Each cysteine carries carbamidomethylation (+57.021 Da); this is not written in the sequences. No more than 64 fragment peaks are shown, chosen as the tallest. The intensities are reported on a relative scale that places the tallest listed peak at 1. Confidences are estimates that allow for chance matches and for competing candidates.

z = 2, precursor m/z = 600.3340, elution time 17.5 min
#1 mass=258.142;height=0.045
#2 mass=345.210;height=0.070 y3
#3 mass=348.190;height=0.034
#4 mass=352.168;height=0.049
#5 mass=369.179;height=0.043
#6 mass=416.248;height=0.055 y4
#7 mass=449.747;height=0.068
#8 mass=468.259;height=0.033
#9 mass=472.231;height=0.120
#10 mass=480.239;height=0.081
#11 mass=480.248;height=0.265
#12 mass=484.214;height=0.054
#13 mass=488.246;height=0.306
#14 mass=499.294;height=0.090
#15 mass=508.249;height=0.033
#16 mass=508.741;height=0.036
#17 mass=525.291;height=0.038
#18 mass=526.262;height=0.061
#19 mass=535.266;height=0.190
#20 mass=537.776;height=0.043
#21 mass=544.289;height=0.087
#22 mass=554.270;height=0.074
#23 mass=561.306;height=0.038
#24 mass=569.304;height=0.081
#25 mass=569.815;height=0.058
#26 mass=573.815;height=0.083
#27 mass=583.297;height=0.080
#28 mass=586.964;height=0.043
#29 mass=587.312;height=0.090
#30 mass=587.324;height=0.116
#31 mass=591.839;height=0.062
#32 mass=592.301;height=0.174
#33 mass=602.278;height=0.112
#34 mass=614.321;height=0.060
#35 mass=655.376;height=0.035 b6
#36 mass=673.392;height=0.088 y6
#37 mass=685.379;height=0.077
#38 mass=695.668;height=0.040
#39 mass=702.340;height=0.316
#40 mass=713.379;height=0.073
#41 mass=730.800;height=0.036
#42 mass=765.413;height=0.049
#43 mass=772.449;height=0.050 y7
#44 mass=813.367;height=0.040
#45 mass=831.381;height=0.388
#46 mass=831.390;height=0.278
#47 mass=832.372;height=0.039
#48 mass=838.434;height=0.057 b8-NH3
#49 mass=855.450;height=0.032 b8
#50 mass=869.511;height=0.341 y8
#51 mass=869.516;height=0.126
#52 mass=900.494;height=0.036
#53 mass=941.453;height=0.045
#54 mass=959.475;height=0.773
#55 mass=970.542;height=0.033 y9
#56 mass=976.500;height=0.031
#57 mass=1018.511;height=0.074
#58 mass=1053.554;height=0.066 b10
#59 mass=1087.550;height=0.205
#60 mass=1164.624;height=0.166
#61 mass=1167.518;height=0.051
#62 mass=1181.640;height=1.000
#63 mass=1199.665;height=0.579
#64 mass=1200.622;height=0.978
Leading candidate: QTTPVKEAPTK
Certainty: fairly confident, 90%
Modifications: none
Molecular formula: C52H90N14O18
Calculated monoisotopic mass: 1198.6558 Da
Matched intensity: 9%
Bonds covered: 8 of 10
From protein: Protein-export membrane protein SecG (secG, A0A3M7TI41)
Taxon: Chryseobacterium nematophagum
Observed mass: 1198.653 Da
Stretches of unproven order: Q1-T2, P9-T10

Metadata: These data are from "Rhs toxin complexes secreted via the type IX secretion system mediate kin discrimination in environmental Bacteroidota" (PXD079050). The sample material stems from Chryseobacterium nematophagum. The sample: material: culture supernatant (secreted proteins); genotype: wild type; time: overnight culture; extract: TCA precipitation. Digested with trypsin. Mass spectrometer: timsTOF HT.